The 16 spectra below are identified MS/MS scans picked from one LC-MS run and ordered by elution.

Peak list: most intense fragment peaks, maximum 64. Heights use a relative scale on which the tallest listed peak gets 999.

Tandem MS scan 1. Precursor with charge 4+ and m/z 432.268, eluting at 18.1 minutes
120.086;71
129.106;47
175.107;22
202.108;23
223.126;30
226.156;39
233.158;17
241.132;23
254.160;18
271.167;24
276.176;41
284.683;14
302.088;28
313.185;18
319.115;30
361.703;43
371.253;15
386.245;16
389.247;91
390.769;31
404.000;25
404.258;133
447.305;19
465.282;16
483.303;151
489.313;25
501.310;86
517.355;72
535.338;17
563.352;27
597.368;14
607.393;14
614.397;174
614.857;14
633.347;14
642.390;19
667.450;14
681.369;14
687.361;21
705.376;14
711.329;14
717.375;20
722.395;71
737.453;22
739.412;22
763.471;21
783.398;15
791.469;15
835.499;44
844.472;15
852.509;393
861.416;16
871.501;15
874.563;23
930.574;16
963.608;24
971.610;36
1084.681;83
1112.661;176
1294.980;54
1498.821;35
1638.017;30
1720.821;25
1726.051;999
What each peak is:
271.167: y2-NH3
371.253: y3-H2O
389.247: y3
404.000: y13++++
483.303: b8++
517.355: y4
597.368: y5-NH3
614.397: y5
614.857: y10-H2O++
737.453: b6
835.499: b7-NH3
852.509: b7
874.563: y7
1084.681: a9
1112.661: b9
1726.051: precursor
Ranking:
* IPRLRTDLFPKTRI, probability 90%
Molecular formula: C79H136N24O19
Bonds covered: 7 of 13
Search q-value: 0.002

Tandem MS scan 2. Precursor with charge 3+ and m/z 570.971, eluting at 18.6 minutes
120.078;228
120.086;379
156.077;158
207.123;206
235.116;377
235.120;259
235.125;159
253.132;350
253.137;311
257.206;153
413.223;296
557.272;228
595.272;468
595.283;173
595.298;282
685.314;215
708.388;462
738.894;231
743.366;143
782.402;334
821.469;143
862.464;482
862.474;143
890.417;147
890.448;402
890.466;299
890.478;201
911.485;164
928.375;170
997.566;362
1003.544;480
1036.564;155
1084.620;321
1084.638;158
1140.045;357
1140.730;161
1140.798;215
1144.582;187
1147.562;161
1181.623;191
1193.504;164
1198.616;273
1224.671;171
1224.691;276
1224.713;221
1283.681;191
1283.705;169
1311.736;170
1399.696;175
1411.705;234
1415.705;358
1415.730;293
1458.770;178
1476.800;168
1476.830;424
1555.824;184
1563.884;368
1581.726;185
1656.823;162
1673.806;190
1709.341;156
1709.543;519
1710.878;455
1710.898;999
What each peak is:
120.078: imm F
156.077: y1
235.116: b2
235.120: y2-H2O
253.132: y2
413.223: QQR internal
595.283: y5
708.388: y6
738.894: y13++
782.402: y14++
821.469: y7
862.464: a8
890.448: b8
1003.544: b9
1458.770: b13
1476.800: y13
1555.824: b14
1563.884: y14
1710.898: precursor
Ranking:
* FSGQQRSVILDNLPH, probability 99%
Molecular formula: C75H119N23O23
Bonds covered: 7 of 14
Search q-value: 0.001

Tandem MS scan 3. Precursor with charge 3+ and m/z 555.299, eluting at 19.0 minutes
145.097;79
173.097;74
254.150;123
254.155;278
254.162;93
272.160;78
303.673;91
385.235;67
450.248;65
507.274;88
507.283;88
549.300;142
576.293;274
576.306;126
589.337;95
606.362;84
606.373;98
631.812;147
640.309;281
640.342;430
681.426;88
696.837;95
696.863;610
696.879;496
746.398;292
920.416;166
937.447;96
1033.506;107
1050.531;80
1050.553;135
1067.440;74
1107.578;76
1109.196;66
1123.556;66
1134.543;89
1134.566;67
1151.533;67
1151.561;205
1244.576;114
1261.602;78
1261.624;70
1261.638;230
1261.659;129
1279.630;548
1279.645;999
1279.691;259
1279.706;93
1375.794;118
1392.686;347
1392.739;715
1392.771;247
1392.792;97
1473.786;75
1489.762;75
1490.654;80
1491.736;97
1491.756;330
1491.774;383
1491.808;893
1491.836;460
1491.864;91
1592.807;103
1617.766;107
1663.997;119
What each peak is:
145.097: a2
173.097: b2
254.150: b3-H2O
272.160: b3
303.673: y4++
385.235: b4
549.300: precursor-H2O+++
576.293: y9++
589.337: y4-NH3
606.362: y4
631.812: y10-NH3++
640.309: y10++
696.863: y11++
746.398: y12++
920.416: y7-NH3
937.447: y7
1033.506: y8-NH3
1050.531: y8
1134.543: y9-NH3
1151.561: y9
1261.624: y10-H2O
1279.645: y10
1392.739: y11
1473.786: y12-H2O
1489.762: b13
1491.808: y12
1592.807: y13
Ranking:
* ATVIQTLSEDQRFR, probability 99%
Molecular formula: C71H118N22O24
Bonds covered: 9 of 13
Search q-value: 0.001

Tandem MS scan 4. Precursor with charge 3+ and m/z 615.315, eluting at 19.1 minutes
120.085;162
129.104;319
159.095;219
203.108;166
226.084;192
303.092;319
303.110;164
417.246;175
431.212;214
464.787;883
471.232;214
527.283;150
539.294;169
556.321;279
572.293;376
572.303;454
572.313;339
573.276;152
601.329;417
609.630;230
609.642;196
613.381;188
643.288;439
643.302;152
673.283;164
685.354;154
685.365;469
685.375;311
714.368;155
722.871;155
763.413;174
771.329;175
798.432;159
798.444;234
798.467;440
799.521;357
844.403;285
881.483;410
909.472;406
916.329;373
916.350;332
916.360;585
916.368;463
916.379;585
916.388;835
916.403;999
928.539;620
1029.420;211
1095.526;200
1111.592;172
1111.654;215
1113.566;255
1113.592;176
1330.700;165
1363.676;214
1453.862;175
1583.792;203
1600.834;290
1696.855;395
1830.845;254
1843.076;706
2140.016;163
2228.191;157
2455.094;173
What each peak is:
226.084: b2-H2O
417.246: y3
464.787: y7++
471.232: RNEA internal
556.321: y4-NH3
601.329: y10++
609.642: precursor-NH3+++
643.288: b5
685.365: y5-NH3
714.368: b12++
722.871: y12++
798.444: y6-NH3
916.379: b8
928.539: y7
1029.420: b9
1113.592: y9-NH3
1330.700: y11
1583.792: y13-NH3
1600.834: y13
1696.855: b14
Ranking:
* NERNEASDLLERLRE, probability 99%
Molecular formula: C74H126N26O29
Bonds covered: 8 of 14
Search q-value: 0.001

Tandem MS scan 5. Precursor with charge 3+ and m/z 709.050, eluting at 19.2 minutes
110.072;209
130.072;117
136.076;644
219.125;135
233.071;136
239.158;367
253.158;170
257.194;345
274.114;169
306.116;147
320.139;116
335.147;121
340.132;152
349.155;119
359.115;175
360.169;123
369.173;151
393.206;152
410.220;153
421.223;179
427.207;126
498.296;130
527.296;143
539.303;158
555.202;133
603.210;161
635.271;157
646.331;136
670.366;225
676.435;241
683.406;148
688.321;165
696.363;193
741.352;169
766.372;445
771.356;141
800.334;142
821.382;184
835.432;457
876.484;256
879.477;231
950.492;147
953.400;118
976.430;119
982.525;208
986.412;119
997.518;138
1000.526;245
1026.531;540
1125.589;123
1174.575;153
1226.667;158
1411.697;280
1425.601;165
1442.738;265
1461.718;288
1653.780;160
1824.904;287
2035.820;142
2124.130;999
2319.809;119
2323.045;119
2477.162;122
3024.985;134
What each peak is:
110.072: imm H
683.406: b7
766.372: y6
879.477: y7
950.492: y17++
982.525: b10-H2O
997.518: b18++
1000.526: b10
1026.531: y8
1125.589: y9
1226.667: y10
1442.738: y12
Ranking:
* KPVTTGVSETVFLPREDHL, probability 90%
Molecular formula: C95H153N25O30
Bonds covered: 8 of 18
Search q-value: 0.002

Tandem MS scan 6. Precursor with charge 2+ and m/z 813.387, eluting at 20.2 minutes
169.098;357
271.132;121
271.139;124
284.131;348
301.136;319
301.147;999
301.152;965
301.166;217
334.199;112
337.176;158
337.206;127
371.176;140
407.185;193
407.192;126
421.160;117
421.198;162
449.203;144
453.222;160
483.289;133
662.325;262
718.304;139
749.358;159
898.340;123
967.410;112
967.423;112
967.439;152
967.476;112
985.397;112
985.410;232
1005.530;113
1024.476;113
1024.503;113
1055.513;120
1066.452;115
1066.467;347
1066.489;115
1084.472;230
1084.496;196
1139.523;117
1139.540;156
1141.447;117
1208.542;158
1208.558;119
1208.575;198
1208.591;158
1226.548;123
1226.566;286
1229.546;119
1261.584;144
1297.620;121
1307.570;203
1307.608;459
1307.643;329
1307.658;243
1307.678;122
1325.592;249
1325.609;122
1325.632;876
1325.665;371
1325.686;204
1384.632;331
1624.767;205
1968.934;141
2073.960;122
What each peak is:
301.152: y3
421.198: PWH internal
1024.503: b9
1084.472: y11-NH3
1139.523: b10
1208.542: b11-H2O
1226.566: b11
1297.620: a12
1307.608: b12-H2O
1325.632: b12
1384.632: y13
Ranking:
* LQPWHSFGADSVPAN, probability 99%
Molecular formula: C74H104N20O22
Bonds covered: 5 of 14
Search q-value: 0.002

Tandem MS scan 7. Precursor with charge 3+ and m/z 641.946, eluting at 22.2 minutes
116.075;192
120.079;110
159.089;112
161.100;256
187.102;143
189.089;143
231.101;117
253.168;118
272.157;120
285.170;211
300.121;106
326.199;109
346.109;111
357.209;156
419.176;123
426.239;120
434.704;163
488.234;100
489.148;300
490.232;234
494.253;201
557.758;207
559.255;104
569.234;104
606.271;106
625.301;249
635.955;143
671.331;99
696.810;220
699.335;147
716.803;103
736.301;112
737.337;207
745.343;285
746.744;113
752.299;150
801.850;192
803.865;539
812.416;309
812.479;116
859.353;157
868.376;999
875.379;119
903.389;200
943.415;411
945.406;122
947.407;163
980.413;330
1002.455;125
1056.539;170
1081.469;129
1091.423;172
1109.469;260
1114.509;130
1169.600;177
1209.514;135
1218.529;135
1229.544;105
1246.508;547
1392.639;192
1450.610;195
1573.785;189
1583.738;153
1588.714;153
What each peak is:
159.089: imm W
189.089: b2
300.121: b3-H2O
488.234: CRVE internal
490.232: y4
494.253: HWGL internal
557.758: y9++
606.271: y10-H2O++
635.955: precursor-H2O+++
696.810: y11++
737.337: y12-H2O++
801.850: b13-H2O++
803.865: y13++
859.353: y14-H2O++
868.376: y14++
1114.509: y9
1229.544: y10
1392.639: y11
1588.714: y13-H2O
Ranking:
* STEDVYDCRVEHWGLD, probability 90%
Molecular formula: C82H118N22O30S
Bonds covered: 6 of 15
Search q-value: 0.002

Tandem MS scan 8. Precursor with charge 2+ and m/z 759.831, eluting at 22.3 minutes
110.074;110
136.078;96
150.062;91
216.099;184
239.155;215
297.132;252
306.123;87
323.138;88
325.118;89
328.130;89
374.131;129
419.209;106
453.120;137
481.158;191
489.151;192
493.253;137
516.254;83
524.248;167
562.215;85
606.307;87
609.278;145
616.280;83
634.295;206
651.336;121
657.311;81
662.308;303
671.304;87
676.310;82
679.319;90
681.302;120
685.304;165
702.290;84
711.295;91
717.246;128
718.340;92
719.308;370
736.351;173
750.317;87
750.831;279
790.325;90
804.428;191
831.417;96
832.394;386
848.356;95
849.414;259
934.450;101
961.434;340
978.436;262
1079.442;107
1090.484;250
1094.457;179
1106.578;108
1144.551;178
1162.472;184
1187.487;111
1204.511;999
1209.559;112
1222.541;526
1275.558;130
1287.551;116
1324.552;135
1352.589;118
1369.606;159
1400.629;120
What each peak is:
110.074: imm H
150.062: y1
216.099: a2
297.132: y2
524.248: b5-H2O
662.308: b6-NH3
676.310: b12-H2O++
679.319: b6
685.304: b12++
718.340: b7-H2O
719.308: b7-NH3
736.351: b7
750.831: precursor-H2O++
831.417: b8-H2O
832.394: b8-NH3
849.414: b8
961.434: b9-NH3
978.436: b9
1090.484: b10-NH3
1162.472: y10
1204.511: b11-H2O
1222.541: b11
1275.558: y11
1352.589: b12-NH3
1369.606: b12
Ranking:
* QDLGQHGLEEDFM, probability 99%
Molecular formula: C64H95N17O24S
Bonds covered: 8 of 12
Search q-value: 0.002

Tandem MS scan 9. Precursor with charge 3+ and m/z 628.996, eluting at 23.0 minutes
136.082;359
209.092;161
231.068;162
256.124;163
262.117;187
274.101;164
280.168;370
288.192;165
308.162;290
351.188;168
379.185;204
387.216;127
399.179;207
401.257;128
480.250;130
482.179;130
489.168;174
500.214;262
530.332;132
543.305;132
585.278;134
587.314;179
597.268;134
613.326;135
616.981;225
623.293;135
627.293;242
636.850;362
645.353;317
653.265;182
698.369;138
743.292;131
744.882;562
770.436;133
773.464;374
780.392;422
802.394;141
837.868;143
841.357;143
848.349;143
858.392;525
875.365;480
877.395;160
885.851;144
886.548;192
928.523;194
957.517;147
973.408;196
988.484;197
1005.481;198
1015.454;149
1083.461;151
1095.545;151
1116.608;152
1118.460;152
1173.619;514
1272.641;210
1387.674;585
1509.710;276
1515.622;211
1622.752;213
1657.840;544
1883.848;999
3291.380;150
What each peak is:
209.092: b2-H2O
288.192: y2
308.162: b3-H2O
379.185: b4-H2O
387.216: y6++
480.250: b5-H2O
530.332: y4
587.314: y10++
623.293: precursor-NH3+++
636.850: y11++
645.353: y5
744.882: y13++
773.464: y6
780.392: y14++
886.548: y7
1116.608: y9
1173.619: y10
1272.641: y11
1387.674: y12
Ranking:
* EPVATDVGDDLKDEIIR, probability 90%
Molecular formula: C80H133N21O31
Bonds covered: 11 of 16
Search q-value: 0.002

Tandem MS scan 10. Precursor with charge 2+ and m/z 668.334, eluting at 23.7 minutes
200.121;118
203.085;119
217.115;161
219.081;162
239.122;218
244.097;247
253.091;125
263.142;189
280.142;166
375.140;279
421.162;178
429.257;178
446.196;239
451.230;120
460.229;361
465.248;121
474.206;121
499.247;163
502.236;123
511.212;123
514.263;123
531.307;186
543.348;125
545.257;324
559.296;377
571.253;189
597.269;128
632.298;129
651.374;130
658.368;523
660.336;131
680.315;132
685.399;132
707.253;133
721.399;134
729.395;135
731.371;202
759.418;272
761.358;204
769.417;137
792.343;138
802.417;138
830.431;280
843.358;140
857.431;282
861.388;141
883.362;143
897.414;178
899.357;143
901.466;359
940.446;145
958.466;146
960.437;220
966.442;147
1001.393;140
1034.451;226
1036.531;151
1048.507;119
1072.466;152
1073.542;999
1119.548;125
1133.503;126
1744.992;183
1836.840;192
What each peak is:
244.097: AGD internal
263.142: y2
451.230: b9++
460.229: b4
559.296: b5
658.368: b6
759.418: b7
830.431: b8
901.466: b9
958.466: b10
1073.542: b11
1119.548: y11
Ranking:
* ICKDVVTAAGDML, probability 99%
Molecular formula: C56H98N14O19S2
Bonds covered: 9 of 12
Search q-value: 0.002

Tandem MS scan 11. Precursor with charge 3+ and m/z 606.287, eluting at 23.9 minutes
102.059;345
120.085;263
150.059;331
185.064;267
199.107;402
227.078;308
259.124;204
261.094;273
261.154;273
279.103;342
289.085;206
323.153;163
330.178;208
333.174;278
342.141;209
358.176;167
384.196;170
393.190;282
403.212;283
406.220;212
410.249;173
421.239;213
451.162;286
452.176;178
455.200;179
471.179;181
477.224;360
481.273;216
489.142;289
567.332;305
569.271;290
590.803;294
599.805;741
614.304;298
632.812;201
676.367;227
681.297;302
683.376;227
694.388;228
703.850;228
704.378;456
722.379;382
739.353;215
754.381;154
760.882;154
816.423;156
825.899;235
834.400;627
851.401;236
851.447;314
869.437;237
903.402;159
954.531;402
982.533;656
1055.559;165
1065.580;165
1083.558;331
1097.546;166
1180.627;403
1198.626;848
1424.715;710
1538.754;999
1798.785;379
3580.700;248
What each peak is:
102.059: a1
150.059: y1
261.094: y2-H2O
279.103: y2
330.178: a3
567.332: b5-H2O
590.803: b10-H2O++
599.805: b10++
694.388: a6
703.850: b12-H2O++
704.378: b6-H2O
722.379: b6
760.882: b13-H2O++
825.899: b14-NH3++
834.400: b14++
851.447: b7-H2O
869.437: b7
954.531: a8
982.533: b8
1065.580: b9-H2O
1083.558: b9
1180.627: b10-H2O
1198.626: b10
1424.715: b12
1538.754: b13
Ranking:
* EDLKVHFLTDPENEM, probability 99%
Molecular formula: C79H121N19O28S
Bonds covered: 8 of 14
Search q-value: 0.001

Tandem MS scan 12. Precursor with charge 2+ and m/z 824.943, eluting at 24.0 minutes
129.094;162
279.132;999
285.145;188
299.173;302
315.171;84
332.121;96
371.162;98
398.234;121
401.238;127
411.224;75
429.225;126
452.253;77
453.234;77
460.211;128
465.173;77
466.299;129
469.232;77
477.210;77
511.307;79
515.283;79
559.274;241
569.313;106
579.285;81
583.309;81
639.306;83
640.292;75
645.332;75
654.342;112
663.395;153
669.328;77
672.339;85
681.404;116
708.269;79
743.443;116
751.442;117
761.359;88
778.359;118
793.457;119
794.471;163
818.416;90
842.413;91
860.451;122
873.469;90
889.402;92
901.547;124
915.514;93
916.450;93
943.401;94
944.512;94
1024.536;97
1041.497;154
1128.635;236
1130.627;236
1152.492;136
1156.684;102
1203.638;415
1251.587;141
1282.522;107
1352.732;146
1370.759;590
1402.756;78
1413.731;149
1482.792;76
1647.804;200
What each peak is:
279.132: y2
299.173: b3
398.234: b4
401.238: VLST internal
511.307: b5
681.404: b7-H2O
794.471: b8-H2O
1156.684: b11
1352.732: b13-H2O
1370.759: b13
Ranking:
* IGQVLSTLKSEDVPY, probability 90%
Molecular formula: C74H121N17O25
Bonds covered: 5 of 14
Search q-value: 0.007

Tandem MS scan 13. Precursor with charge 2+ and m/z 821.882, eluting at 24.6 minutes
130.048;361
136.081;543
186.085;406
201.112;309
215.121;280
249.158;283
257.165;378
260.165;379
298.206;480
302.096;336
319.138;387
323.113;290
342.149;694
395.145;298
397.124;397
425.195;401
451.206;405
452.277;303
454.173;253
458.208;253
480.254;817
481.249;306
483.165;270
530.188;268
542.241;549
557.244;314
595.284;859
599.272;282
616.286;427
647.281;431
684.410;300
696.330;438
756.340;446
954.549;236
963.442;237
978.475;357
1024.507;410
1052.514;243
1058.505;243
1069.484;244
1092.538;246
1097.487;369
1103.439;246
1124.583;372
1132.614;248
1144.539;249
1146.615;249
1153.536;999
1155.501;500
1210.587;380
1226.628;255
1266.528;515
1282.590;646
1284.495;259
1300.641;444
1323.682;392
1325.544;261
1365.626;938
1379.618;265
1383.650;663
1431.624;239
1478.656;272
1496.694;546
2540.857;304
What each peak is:
130.048: y1-NH3
260.165: y2
452.277: a4
480.254: b4
481.249: b4 13C
1024.507: b9
1153.536: b10
1282.590: b11
1365.626: b12-H2O
1383.650: b12
1478.656: b13-H2O
1496.694: b13
Ranking:
* VPPWVDTNDEETIQ, probability 90%
Molecular formula: C72H107N17O27
Bonds covered: 6 of 13
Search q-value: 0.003

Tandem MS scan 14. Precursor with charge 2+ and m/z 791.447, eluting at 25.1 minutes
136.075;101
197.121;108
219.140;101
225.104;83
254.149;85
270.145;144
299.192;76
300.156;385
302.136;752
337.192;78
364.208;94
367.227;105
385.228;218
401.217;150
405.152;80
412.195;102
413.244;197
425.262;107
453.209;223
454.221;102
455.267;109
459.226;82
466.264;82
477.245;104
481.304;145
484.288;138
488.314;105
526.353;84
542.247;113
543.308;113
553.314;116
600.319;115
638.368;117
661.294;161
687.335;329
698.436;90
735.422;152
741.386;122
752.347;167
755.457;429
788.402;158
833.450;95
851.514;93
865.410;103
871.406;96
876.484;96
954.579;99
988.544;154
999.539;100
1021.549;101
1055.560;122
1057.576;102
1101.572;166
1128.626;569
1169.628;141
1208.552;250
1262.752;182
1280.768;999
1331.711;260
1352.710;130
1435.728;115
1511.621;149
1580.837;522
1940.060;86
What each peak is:
300.156: b3
302.136: y3
401.217: y4
413.244: b4
600.319: y6
999.539: y10
1169.628: y12
1262.752: b13-H2O
1280.768: b13
Ranking:
* LGELIGTLNAAKVPAD, probability 90%
Molecular formula: C70H120N18O23
Bonds covered: 6 of 15
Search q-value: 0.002

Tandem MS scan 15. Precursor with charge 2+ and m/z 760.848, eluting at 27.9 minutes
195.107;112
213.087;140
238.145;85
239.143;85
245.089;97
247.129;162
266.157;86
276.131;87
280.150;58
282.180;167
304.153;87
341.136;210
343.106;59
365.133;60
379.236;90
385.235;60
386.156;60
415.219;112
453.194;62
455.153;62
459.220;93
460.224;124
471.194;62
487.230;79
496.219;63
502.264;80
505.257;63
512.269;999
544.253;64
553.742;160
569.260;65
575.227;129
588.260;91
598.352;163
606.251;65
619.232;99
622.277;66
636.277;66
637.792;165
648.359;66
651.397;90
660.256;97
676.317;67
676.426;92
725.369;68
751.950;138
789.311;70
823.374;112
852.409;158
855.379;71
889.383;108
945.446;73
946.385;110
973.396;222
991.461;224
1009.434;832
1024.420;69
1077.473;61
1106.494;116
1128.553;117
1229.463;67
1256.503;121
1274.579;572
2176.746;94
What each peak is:
247.129: y2
266.157: PPA internal
282.180: PAL internal
379.236: PPAL internal
415.219: y4
471.194: b4-NH3
512.269: y5
823.374: b7
991.461: b9-H2O
1009.434: b9
1106.494: b10
1274.579: b12
Ranking:
* FPDQFSTGEPPALD, probability 90%
Molecular formula: C69H97N15O24
Bonds covered: 4 of 13
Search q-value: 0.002

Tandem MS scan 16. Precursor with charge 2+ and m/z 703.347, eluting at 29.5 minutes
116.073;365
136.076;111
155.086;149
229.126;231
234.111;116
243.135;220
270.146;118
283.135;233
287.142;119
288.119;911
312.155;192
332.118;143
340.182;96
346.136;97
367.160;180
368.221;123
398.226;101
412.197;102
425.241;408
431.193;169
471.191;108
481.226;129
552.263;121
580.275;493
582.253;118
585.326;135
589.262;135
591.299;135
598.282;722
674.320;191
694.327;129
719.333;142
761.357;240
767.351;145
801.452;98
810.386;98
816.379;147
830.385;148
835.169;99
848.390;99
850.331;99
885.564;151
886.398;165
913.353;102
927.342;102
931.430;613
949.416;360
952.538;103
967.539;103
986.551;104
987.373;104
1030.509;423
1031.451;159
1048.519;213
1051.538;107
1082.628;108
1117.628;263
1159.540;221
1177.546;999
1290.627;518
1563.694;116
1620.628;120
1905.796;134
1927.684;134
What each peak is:
116.073: y1
136.076: imm Y
243.135: EI internal
287.142: ANT internal
340.182: y3-H2O
481.226: b5-H2O
580.275: b6-H2O
598.282: b6
694.327: precursor-H2O++
761.357: b7
830.385: b8-H2O
848.390: b8
931.430: b9-H2O
949.416: b9
1030.509: b10-H2O
1031.451: b10-NH3
1048.519: b10
1159.540: b11-H2O
1177.546: b11
1290.627: b12
Ranking:
* DPANTVYSTVEIP, probability 90%
* PDANTVYSTVEIP, probability 5%
Two adjacent residues could be the other way round.
Molecular formula: C62H96N14O23
Bonds covered: 7 of 12
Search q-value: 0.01

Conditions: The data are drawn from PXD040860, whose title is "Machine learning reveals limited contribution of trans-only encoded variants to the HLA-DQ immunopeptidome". The sample was taken from Homo sapiens. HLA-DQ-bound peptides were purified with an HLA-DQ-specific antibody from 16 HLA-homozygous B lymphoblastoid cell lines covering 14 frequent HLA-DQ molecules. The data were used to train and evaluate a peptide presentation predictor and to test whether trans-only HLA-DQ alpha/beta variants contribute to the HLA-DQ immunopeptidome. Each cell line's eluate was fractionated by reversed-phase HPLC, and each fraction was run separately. The sample: run type: fraction series; strain: IHW09093; material: HLA-homozygous B lymphoblastoid cells; medium: RPMI with 15% fetal bovine serum and sodium pyruvate; extract: HLA-DQ-bound peptides (SPVL3 antibody affinity eluate); fraction: RP-HPLC fraction 22. Which protease was used? None; the peptides were measured undigested. The peptides were measured on TripleTOF 5600.